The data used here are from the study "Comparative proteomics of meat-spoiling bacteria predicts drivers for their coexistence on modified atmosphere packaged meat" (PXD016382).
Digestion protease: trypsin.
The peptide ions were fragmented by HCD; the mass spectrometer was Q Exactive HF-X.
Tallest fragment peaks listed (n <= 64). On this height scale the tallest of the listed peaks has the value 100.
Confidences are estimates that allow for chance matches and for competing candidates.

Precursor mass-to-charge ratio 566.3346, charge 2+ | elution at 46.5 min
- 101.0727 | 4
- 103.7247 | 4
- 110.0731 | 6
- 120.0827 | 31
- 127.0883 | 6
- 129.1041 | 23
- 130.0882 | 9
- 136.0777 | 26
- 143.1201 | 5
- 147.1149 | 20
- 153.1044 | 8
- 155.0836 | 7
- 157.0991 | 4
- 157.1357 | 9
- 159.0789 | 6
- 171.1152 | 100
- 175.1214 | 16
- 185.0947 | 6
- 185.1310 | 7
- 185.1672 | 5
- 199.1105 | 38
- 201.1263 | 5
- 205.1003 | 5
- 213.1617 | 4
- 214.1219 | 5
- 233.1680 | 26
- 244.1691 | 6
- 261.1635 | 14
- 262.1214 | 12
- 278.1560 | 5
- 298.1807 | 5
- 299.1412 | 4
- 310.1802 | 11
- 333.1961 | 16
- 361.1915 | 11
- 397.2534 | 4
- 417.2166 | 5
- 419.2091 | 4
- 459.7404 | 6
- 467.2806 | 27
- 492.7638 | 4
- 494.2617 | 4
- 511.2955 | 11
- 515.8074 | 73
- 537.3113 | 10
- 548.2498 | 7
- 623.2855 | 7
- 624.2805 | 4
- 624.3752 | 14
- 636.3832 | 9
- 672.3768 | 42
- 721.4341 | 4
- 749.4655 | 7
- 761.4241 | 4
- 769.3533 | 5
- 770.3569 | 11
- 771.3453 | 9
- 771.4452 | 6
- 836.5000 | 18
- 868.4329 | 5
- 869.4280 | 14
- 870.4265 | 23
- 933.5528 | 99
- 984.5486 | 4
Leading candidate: TPPSLVNIYK
Certainty: high, 99%
Modified residues: none
Calculated mass: 1130.6336 Da
Precursor error: +18.6 ppm
Bonds covered: 8 of 9
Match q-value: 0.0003
From protein: Uracil-DNA glycosylase (ung, A0AAW8R5V3)
Residues: 86-95
Observed mass: 1130.655 Da
Fragment annotation:
ion	m/z
y1-H2O+	129.10
y1-NH3+	130.09
imm. Y	136.08
y1+	147.11
internal PS-CO	157.10
a2+	171.12
internal PS	185.09
internal LV-CO	185.17
b2+	199.11
internal SL	201.13
internal LV	213.16
internal VN	214.12
b3-H2O+	278.16
internal PSL	298.18
y2+	310.18
internal PSLV	397.25
y8++	467.28
internal PSLVN	511.30
y9++	515.81
y4+	537.31
y5+	636.38
y6+	749.47
y7+	836.50
y8+	933.55